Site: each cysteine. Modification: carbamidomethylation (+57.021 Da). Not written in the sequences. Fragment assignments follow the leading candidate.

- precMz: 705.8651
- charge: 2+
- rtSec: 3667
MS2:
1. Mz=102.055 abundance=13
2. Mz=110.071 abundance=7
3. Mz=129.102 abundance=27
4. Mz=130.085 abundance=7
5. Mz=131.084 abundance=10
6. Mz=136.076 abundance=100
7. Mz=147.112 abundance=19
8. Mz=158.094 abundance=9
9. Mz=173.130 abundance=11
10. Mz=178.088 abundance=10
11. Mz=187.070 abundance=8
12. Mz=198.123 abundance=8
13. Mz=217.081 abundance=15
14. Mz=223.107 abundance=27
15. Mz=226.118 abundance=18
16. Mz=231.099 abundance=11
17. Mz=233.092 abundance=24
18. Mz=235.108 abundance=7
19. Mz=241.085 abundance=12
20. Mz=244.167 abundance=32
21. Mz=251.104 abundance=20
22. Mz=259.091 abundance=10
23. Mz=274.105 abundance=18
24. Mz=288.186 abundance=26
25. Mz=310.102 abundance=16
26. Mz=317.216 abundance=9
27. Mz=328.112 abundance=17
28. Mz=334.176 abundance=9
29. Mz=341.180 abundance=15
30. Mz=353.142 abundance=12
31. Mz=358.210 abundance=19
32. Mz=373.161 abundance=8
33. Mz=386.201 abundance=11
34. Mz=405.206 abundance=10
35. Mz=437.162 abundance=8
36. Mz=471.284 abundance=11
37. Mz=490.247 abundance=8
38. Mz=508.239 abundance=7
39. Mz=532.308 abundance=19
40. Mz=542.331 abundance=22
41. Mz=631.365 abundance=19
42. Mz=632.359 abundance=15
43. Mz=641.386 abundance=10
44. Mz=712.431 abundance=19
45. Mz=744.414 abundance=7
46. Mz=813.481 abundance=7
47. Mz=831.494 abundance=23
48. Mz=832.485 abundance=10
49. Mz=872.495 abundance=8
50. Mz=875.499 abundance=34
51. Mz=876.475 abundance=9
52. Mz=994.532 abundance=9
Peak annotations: 102.055 is immonium E; 129.102 is y1-H2O; 130.085 is y1-NH3; 136.076 is immonium Y; 147.112 is y1; 187.070 is int(EG); 217.081 is int(SE); 223.107 is a2; 233.092 is b2-H2O; 235.108 is int(YA); 244.167 is y2; 251.104 is b2; 274.105 is int(SEG); 334.176 is int(VYA); 341.180 is y3-NH3; 358.210 is y3; 437.162 is b4; 471.284 is y4; 542.331 is y5; 641.386 is y6; 712.431 is y7; 875.499 is y8
Best match: YSEGVYAVALNPK - 0.99
Modifications: none
Formula: C65H99N15O20
Monoisotopic mass: 1409.7191 Da
Share of listed intensity explained: 56%
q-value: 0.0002
Protein: Penicillin-binding protein 2B (penA, A0A0H2ZQ75)
Taxon: Streptococcus pneumoniae
Measured neutral mass: 1409.716 Da
Residues the ladder does not order: Y1-S2, E3-G4

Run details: The study's record names Streptococcus pneumoniae TIGR4 and Streptococcus pneumoniae D39. Sample details: strain: TIGR4; genotype: wild type; material: cell lysate; extract: size-exclusion fractions 4-5, >10 kDa, SDS-PAGE band. Enzyme used for proteolysis: trypsin. Which instrument? Q Exactive HF.